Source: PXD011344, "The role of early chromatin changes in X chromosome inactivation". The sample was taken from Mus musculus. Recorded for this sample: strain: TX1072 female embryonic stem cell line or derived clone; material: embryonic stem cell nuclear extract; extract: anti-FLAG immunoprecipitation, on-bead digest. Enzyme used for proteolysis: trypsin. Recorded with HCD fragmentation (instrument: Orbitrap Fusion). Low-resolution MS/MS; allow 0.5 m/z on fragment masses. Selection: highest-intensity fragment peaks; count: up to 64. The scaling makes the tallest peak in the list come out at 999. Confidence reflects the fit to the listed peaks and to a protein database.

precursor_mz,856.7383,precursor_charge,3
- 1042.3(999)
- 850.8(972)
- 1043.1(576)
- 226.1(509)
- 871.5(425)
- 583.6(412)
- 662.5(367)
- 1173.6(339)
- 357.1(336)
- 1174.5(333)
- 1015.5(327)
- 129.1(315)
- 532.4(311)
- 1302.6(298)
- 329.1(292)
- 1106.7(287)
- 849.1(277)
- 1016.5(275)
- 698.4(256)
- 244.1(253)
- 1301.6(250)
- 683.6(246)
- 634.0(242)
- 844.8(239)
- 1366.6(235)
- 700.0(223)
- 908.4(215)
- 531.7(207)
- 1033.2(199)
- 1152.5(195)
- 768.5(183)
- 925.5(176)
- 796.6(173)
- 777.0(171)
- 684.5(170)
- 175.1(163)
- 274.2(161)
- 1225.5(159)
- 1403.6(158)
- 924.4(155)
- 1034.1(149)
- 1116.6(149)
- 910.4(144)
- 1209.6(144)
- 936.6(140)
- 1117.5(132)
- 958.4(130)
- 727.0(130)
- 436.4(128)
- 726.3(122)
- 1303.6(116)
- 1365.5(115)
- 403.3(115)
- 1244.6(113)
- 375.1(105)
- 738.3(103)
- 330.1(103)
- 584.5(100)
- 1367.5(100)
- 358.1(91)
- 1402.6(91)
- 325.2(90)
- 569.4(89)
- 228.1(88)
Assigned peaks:
- y(1), 175.1
- b(2)-NH3, 228.1
- b(4)(2+), 244.1
- y(2), 274.2
- y(3), 403.3
- y(4) or b(9)(2+), 532.4
- b(6) or b(13)(2+), 698.4
- b(14)(2+), 727.0
- b(15)-H2O(2+), 768.5
- prec-H2O(3+), 850.8
- y(7), 871.5
- b(8)-H2O, 908.4
- y(8), 958.4
- y(9), 1015.5
- y(20)(2+), 1042.3
- y(10), 1116.6
- y(10) iso1, 1117.5
- y(11), 1173.6
- y(12), 1244.6
- y(13), 1301.6
- y(14), 1402.6
Ranking:
* (carb)-SNLKPDVEHCTGAGTGSPLEEEVR | moderate
Neutral mass: 2567.193 Da